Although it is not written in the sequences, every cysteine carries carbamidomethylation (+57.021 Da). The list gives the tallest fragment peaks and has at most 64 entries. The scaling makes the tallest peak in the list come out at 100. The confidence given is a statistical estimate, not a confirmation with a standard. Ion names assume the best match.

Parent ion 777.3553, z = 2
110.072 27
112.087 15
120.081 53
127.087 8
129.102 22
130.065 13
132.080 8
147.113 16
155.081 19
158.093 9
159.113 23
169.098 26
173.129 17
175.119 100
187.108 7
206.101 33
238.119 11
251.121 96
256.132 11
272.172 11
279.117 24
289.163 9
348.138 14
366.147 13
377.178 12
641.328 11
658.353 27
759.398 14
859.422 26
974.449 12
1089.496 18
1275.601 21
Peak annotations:
  175.12 y1
  377.18 y3
  658.35 y6
  859.42 y8
  974.45 y9
  1089.50 y10
  1275.60 y12
  279.12 b2
  366.15 b3
  158.09 y1-NH3
  641.33 y6-NH3
  348.14 b3-H2O
  251.12 a2
  159.11 SV-CO internal
  169.10 PA internal
  187.11 SV internal
  112.09 imm(R-NH3)
  120.08 imm(F)
Shortlist:
1. MFSVDDSNPALSDR 99%
Mods: none
Chemical formula: C64H100N18O25S
Precursor mass error: +8.5 ppm
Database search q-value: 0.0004
From protein: Intraflagellar transport protein 121 (CHLRE_11g475000v5, A8JFR3)
Organism: Chlamydomonas reinhardtii
Measured neutral mass: 1552.696 Da
Order taken from the database: M1-F2, S7-N8, P9-L11, S12-D13

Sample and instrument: Sample: Chlamydomonas reinhardtii. Isolated cilia lysed in Tris/SDS buffer with sonication, 60 µg protein digested with trypsin and desalted; nano-LC on a 50 cm C18 column, Q Exactive HF, in-source collision-induced dissociation MS/MS for N-glycopeptide identification. Recorded for this sample: strain: M32; genotype: wild type; material: isolated cilia. Protease for the digest: trypsin. Spectra were acquired by HCD fragmentation; the instrument was Q Exactive HF.